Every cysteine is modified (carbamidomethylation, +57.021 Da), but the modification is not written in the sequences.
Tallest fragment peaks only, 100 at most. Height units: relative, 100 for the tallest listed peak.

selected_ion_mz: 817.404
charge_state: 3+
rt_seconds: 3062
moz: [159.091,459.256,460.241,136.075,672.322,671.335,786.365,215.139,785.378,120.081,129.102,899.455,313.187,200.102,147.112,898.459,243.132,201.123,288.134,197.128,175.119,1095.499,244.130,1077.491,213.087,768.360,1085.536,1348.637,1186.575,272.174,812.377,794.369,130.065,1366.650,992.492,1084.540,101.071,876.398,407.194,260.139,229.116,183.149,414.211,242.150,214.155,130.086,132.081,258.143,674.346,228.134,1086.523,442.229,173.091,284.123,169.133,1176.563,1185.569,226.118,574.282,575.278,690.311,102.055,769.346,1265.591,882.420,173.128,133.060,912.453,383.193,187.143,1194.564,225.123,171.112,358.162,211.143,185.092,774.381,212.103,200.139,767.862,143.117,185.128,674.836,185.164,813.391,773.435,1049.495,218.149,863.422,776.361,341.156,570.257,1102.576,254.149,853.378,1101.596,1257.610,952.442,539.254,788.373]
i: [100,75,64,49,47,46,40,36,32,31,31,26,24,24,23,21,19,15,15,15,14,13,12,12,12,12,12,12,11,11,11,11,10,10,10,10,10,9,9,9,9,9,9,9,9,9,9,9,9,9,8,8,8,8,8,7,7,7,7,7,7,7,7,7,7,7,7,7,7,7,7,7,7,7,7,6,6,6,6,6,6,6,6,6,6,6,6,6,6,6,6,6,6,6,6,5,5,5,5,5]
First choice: Q(deam)LYN(deam)KYPDAVATWLNPDPSQK (prob. 98%)
PTMs: deamidation on Q1 and deamidation on N4; Elemental formula: C112H164N26O36; Protein match: Osteopontin (SPP1, P10451); Neutral mass: 2449.190 Da; Residues the ladder does not order: Y3-Y6, P7-A9, P18-Q20
Assignments:
101.071  imm Q
102.055  a(1)
129.102  y(1)-H2O
130.086  y(1)-NH3
136.075  imm Y
143.117  int AV-CO
147.112  y(1)
159.091  imm W
171.112  int AV
173.091  y(3)-NH3++
185.092  int PS
200.139  int LN-CO
212.103  int NP
213.087  int PD
215.139  a(2)
225.123  b(2)-H2O
228.134  int LN
242.150  int AVA
243.132  b(2)
244.130  int N(deam)K
258.143  y(2)-NH3
260.139  int TW-CO
284.123  int PDA
288.134  int TW
383.193  int PDAV
407.194  int YN(deam)K
414.211  int WLN
442.229  y(4)-NH3
459.256  y(4)
570.257  int YN(deam)KY
574.282  y(5)
671.335  y(6)
767.862  b(13)-H2O++
774.381  y(20)+++
785.378  y(7)
794.369  b(6)-H2O
812.377  b(6)
898.459  y(8)
1077.491  b(9)-H2O
1084.540  y(9)
1085.536  y(9) isotope
1095.499  b(9)
1176.563  b(10)-H2O
1194.564  b(10)
1265.591  b(11)
1348.637  b(12)-H2O
1366.650  b(12)

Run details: Sampled organism(s): Homo sapiens. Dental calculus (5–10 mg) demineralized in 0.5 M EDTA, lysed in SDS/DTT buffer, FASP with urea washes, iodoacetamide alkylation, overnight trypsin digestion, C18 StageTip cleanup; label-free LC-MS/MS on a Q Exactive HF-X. Sample details: material: dental calculus; extract: EDTA demineralization, FASP tryptic digest. Enzyme: trypsin.